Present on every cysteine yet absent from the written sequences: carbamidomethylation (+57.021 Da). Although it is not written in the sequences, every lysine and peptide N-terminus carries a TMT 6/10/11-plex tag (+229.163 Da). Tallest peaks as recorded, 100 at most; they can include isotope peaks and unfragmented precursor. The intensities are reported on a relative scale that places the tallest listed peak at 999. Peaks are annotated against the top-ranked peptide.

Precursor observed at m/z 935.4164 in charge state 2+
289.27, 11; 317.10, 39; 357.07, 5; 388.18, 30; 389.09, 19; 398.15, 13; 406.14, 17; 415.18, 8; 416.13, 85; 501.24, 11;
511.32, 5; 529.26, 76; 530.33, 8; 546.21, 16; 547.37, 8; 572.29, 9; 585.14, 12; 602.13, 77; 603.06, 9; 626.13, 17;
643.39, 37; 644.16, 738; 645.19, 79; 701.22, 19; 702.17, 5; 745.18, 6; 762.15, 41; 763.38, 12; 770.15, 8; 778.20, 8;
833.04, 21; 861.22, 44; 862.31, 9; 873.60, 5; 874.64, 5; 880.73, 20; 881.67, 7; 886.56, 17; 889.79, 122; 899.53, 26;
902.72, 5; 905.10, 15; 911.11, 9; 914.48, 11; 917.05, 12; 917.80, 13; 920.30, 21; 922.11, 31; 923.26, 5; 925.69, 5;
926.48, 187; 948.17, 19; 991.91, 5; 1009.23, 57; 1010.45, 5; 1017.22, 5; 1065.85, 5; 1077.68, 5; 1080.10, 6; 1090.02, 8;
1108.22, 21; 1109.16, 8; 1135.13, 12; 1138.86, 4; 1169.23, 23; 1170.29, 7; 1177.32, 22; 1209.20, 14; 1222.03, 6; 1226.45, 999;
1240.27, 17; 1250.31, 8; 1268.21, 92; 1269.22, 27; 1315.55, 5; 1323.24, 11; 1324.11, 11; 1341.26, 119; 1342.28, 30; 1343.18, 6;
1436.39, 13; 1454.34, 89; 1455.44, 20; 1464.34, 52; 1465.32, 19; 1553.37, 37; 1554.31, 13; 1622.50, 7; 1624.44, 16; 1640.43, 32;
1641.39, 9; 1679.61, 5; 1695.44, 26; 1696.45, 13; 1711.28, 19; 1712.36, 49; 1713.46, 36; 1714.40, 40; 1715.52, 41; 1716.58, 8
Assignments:
y5 602.13
y6 762.15
y7 922.11
y8 1009.23
y9 1169.23
y10 1226.45
y11 1341.26
y12 1454.34
y13 1553.37
b1 317.10
b2 416.13
b3 529.26
b4 644.16
b6 861.22
b8 1108.22
b9 1268.21
b11 1464.34
b13 1695.44
a2 388.18
a7 920.30
precursor-H2O^2 926.48
b3 iso1 530.33
y5 iso1 603.06
b4 iso1 645.19
b6 iso1 862.31
y7 iso1 923.26
b8 iso1 1109.16
y9 iso1 1170.29
b9 iso1 1269.22
y11 iso1 1342.28
y12 iso1 1455.44
b11 iso1 1465.32
y13 iso1 1554.31
b13 iso1 1696.45
First choice: SVLDGCSCCPVCAR, high
PTMs: only the fixed ones | Molecular formula: C70[13C]4H125N22[15N]O25S4 | Calculated mass: 1868.8204 Da | Error: -1.2 ppm | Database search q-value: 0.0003 | From protein: CCN family member 3 (Ccn3, Q64299) | Position in protein: 50-63 | Species: Mus musculus | Order not shown by the fragments: P10-V11, C12-A13

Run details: In terms of species, the sample is from Mus musculus. Cleaved with trypsin. The data were collected using CID fragmentation. MS2 resolution: low (0.5 m/z tolerance).